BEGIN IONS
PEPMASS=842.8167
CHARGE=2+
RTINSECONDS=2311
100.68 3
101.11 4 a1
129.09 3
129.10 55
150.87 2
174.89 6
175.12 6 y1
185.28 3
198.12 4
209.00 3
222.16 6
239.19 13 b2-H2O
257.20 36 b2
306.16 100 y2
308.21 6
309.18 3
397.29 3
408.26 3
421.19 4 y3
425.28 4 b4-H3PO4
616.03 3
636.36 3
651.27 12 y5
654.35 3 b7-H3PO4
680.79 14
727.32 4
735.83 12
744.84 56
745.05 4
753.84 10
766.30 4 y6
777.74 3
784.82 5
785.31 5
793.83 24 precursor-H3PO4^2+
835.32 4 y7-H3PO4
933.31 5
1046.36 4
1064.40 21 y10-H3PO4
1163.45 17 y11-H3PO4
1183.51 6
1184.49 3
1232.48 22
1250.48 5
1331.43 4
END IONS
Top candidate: KKS(+79.97)VGGDS(+79.97)DTEDMR (confidence 99%)
Molecular formula: C59H103N19O32P2S; Intensity explained: 49%; Cleavages seen: 6 of 13; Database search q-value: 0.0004; Taxon: Homo sapiens; Precursor neutral mass: 1683.619 Da

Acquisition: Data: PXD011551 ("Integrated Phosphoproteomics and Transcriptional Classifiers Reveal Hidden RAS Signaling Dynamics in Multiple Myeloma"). This one is from Homo sapiens. Conditions of this sample: health: multiple myeloma; strain: AMO-1; extract: phosphopeptide enrichment (Fe3+-IMAC). Protein digestion was performed with trypsin. Run on Q Exactive Plus, fragmented with HCD.